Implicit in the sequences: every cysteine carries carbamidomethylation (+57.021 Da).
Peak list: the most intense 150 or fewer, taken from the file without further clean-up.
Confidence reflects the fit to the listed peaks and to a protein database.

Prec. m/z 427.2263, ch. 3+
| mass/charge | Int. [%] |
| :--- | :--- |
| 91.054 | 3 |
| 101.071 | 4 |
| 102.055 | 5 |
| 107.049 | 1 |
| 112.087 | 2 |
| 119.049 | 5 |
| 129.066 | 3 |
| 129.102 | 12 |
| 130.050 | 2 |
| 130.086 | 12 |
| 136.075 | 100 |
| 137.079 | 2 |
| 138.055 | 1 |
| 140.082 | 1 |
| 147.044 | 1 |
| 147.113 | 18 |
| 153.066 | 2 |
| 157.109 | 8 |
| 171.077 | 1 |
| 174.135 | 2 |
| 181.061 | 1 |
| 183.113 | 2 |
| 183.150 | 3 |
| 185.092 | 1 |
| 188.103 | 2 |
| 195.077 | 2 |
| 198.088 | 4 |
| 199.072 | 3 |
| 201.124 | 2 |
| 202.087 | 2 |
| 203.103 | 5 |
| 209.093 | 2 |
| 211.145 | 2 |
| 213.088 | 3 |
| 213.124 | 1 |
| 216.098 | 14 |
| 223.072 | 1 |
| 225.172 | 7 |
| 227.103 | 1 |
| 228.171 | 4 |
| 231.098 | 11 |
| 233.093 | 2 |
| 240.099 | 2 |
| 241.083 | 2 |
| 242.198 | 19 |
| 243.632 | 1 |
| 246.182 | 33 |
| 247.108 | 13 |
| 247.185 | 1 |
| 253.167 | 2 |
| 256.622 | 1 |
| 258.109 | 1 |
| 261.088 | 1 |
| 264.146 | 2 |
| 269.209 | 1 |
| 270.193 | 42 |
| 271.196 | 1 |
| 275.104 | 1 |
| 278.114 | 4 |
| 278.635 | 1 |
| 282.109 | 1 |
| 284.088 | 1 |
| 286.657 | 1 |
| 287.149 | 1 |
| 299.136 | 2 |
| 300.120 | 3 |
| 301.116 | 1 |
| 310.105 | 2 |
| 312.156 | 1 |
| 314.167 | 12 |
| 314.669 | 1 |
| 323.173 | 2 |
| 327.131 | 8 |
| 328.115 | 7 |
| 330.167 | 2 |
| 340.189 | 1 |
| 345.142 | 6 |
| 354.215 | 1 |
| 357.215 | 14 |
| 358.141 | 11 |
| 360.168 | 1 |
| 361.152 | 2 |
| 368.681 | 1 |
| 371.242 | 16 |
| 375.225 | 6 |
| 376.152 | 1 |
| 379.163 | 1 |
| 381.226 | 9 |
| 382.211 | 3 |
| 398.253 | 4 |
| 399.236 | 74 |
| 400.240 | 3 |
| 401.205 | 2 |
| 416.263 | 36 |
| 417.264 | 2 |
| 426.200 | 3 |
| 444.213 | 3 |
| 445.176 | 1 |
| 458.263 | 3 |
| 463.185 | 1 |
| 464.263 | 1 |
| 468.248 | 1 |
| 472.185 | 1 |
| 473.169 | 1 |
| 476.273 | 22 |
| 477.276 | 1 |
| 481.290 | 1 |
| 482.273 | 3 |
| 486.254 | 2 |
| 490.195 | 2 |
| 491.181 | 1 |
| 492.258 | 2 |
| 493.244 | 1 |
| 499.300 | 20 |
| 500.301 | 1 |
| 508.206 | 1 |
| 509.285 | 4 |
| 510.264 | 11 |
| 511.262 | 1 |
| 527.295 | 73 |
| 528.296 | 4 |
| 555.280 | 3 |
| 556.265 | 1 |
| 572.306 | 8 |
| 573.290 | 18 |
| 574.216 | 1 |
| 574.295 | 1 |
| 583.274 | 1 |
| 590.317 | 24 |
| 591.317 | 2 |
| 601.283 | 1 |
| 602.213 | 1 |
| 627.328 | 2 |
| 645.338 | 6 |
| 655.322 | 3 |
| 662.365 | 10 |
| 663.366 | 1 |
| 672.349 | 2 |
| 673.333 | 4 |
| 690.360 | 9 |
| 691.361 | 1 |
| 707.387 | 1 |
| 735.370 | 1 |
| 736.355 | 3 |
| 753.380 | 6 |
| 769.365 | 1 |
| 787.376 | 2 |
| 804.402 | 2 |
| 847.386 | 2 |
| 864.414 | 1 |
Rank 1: RIEQYNTEVK
Estimated probability: 99%
Other possibilities: nothing close
Formula: C55H90N16O19
Bond coverage: 8 of 9
Observed mass: 1278.657 Da
Stretches of unproven order: R1-I2
Annotation: 101.071 [imm Q], 102.055 [imm E], 112.087 [imm R-NH3], 129.102 [y1-H2O], 130.086 [y1-NH3], 136.075 [imm Y], 137.079 [imm Y 13C], 147.113 [y1], 188.103 [NT-CO internal], 198.088 [NT-H2O internal], 203.103 [TE-CO internal], 213.088 [TE-H2O internal], 216.098 [NT internal], 228.171 [y2-H2O], 231.098 [TE internal], 240.099 [EQ-H2O internal], 242.198 [a2], 246.182 [y2], 247.185 [y2 13C], 253.167 [b2-NH3], 258.109 [EQ internal], 270.193 [b2], 271.196 [b2 13C], 278.114 [YN internal], 286.657 [y5-H2O^2], 287.149 [y5-NH3^2], 312.156 [TEV-H2O internal], 327.131 [NTE-H2O internal], 330.167 [TEV internal], 345.142 [NTE internal], 357.215 [y3-H2O], 361.152 [YNT-H2O internal], 368.681 [y6-NH3^2], 371.242 [a3], 375.225 [y3], 379.163 [YNT internal], 381.226 [b3-H2O], 382.211 [b3-NH3], 399.236 [b3], 400.240 [b3 13C], 444.213 [NTEV internal], 458.263 [y4-H2O], 476.273 [y4], 477.276 [y4 13C], 499.300 [a4], 500.301 [a4 13C], 508.206 [YNTE internal], 509.285 [b4-H2O], 510.264 [b4-NH3], 527.295 [b4], 528.296 [b4 13C], 572.306 [y5-H2O], 573.290 [y5-NH3], 574.295 [y5-NH3 13C], 590.317 [y5], 591.317 [y5 13C], 662.365 [a5], 663.366 [a5 13C], 672.349 [b5-H2O], 673.333 [b5-NH3], 690.360 [b5], 691.361 [b5 13C], 735.370 [y6-H2O], 736.355 [y6-NH3], 753.380 [y6], 787.376 [b6-NH3], 804.402 [b6], 864.414 [y7-NH3]

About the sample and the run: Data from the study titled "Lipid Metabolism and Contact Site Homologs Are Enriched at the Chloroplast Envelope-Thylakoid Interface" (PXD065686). The analysed material came from Lathyrus oleraceus. For digestion, trypsin was used. The experiment used Orbitrap Eclipse as its mass spectrometer.